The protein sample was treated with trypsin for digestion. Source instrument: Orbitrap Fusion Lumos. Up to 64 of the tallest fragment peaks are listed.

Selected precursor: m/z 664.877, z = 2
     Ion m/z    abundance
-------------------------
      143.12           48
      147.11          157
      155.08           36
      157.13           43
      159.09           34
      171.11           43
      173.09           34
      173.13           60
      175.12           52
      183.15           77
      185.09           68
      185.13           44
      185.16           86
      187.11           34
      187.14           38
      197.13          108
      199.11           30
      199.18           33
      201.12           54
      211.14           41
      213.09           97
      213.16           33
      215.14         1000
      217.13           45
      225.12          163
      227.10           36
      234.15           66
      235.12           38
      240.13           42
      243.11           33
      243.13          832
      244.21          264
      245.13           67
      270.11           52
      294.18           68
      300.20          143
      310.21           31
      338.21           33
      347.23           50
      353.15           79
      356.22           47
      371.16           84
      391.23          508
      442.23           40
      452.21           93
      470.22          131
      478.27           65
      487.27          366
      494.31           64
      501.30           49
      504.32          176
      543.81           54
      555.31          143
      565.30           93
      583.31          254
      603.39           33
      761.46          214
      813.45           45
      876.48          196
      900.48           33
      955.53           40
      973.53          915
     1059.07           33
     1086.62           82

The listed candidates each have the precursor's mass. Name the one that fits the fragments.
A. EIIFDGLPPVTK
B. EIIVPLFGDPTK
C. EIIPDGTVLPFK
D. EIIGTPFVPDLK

C, namely EIIPDGTVLPFK.

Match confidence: 99%
Assigned peaks:
ion	m/z
y1	147.11
y2	294.18
y3	391.23
y4	504.32
y5	603.39
y7	761.46
y8	876.48
y9	973.53
y9 2+	487.27
y10	1086.62
y10 2+	543.81
b2	243.13
b3	356.22
y9-H2O	955.53
y9-H2O 2+	478.27
b2-H2O	225.12
b3-H2O	338.21
a2	215.14
internal TV-CO	173.13
internal IP-CO	183.15
internal PD-CO	185.09
internal VL-CO	185.16
internal TV	201.12
internal IP	211.14
internal PD	213.09
internal VL	213.16
internal PF-CO	217.13
internal PF	245.13
internal PDG	270.11
internal VLP	310.21
internal PDGT	371.16
internal PDGTV	470.22
internal PDGTVL	583.31